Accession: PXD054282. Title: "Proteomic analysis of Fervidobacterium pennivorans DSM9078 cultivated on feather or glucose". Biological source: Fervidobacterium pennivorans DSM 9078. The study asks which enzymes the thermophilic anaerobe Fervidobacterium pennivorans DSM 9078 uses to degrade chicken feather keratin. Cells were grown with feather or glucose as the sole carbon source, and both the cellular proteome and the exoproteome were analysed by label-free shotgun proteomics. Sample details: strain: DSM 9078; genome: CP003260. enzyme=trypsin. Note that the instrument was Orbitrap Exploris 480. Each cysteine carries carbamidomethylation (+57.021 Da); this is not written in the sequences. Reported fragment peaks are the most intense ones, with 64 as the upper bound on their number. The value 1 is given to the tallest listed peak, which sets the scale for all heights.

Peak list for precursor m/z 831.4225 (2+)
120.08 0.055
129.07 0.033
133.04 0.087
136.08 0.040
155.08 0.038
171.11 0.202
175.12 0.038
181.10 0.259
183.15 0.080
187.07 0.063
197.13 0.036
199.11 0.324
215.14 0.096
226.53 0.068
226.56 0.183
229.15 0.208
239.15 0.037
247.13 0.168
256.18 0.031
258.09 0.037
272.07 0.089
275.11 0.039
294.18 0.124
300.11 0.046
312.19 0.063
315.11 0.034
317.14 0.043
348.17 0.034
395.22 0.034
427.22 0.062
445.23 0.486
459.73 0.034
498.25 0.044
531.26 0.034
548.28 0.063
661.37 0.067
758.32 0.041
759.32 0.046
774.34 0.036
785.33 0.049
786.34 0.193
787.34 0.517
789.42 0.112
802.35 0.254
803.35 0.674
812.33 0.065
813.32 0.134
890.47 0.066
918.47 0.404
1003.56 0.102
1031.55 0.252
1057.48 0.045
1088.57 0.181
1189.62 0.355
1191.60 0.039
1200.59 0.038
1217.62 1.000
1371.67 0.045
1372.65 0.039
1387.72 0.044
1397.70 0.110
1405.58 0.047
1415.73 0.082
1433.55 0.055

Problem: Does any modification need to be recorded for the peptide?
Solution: None.

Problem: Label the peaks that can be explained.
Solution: 1217.62 -> b10, 445.23 -> y4, 918.47 -> b7, 1189.62 -> a10, 1031.55 -> b8, 1088.57 -> b9, 247.13 -> y2, 294.18 -> int(PTL-H2O), 789.42 -> b6, 1397.70 -> b12-H2O, 1003.56 -> a8, 1415.73 -> b12, 661.37 -> b5, 890.47 -> a7, 312.19 -> int(PTL), 548.28 -> b4, 427.22 -> y4-H2O, 1387.72 -> a12, 136.08 -> immonium Y, 1200.59 -> b10-NH3, 239.15 -> b2-NH3, 348.17 -> y3, 459.73 -> b7^2, 531.26 -> b4-NH3, 256.18 -> b2

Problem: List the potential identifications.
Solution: {"VRYELQEIGEPTLD": "99%"}

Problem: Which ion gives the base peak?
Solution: m/z 1217.62 is labelled b10, which refers to the first 10 residues (VRYELQEIGE), charge 1+.

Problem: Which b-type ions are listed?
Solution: b2, b4, b5, b6, b7, b8, b9, b10 and b12.

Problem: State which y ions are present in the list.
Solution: y2, y3 and y4.